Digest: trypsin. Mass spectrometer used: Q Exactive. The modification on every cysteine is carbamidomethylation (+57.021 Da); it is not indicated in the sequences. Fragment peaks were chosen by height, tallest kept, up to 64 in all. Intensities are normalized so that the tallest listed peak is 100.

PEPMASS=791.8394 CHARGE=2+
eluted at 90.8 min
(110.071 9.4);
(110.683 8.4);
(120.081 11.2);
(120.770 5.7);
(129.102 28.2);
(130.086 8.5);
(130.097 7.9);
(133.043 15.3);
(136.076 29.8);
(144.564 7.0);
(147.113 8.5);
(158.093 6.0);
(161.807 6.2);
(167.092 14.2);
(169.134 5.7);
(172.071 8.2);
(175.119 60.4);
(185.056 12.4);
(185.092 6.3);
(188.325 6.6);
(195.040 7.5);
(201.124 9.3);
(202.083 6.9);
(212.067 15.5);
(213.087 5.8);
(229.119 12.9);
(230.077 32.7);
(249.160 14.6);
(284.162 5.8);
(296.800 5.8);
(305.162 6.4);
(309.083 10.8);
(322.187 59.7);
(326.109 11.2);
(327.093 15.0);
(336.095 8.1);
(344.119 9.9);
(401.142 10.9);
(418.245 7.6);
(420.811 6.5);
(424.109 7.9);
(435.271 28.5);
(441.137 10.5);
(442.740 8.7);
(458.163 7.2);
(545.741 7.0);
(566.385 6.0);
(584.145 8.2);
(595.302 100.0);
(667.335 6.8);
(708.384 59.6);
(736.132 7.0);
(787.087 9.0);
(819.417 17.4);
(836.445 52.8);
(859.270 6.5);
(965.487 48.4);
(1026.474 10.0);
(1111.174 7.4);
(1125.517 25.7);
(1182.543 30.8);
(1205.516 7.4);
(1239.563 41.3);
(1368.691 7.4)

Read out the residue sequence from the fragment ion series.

The uncharged mass of the precursor at m/z 791.8394 (2+) is 1581.664 Da.

Here is the y series, read from the C-terminus and starting from water plus a proton (19.018):
y1 175.119: +156.101 = R
y2 322.187: +147.068 = F
y3 435.271: +113.084 = L/I
y4 595.302: +160.031 = C(+57.02)
y5 708.384: +113.082 = L/I
y6 836.445: +128.061 = Q
y7 965.487: +129.042 = E
y8 1125.517: +160.030 = C(+57.02)
y9 1182.543: +57.026 = G
y10 1239.563: +57.020 = G
Interval from the last y ion to the full peptide (MH+): 343.11 = an open gap

Reading the b ions from the N-terminus, with a proton (1.007) as the start:
b2 230.077: +229.070 = a gap, perhaps D + N
b3 344.119: +114.042 = N
b4 401.142: +57.023 = G
b5 458.163: +57.021 = G

Sequence with mass gaps: [gap 229.070]NGGCEQLCLFR. I and L are not distinguished.

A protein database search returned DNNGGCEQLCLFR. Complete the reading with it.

229.070 Da is DN, whose residues add up to 229.070.
Its calculated mass is 1581.666 Da, and the precursor gives 1581.664.

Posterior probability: 99%
Assignments: 175.119 (y1), 322.187 (y2), 435.271 (y3), 595.302 (y4), 708.384 (y5), 836.445 (y6), 965.487 (y7), 1125.517 (y8), 1182.543 (y9), 1239.563 (y10), 230.077 (b2), 344.119 (b3), 401.142 (b4), 458.163 (b5), 158.093 (y1-NH3), 305.162 (y2-NH3), 418.245 (y3-NH3), 819.417 (y6-NH3), 212.067 (b2-H2O), 326.109 (b3-H2O), 327.093 (b3-NH3), 441.137 (b5-NH3), 202.083 (a2), 172.071 (internal NG), 120.081 (immonium F), 133.043 (immonium C(cam))